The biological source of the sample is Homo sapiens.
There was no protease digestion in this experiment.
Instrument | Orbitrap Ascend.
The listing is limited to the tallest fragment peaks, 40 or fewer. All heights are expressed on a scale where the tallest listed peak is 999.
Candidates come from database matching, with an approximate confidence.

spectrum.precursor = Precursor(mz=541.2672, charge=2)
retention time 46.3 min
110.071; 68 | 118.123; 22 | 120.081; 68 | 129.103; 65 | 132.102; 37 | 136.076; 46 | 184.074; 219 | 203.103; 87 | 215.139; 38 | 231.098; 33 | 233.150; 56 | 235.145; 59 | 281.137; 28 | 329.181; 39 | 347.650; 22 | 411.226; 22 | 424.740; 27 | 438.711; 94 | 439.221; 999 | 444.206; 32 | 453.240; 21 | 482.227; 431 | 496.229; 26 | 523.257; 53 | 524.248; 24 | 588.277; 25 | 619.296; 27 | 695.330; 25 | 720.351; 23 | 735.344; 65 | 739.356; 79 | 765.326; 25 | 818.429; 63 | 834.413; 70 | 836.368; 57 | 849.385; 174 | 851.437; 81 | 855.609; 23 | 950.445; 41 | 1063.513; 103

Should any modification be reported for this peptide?
No modification to report.

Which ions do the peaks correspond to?
imm(F) (120.081), y1 (132.102), a2 (203.103), y2-H2O (215.139), b2 (231.098), y2 (233.150), y3-H2O (329.181), y8-NH3++ (482.227), b5 (588.277), b6 (735.344), y7-NH3 (834.413), b7 (849.385), y7 (851.437), b8 (950.445)

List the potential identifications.
TESRNFNTL
Conf.: near certain

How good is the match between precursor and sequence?
The deviation from the calculated m/z of 541.2673 is -0.1 ppm.

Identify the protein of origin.
Splicing regulator ARVCF (ARVCF, O00192), residues 672 to 680.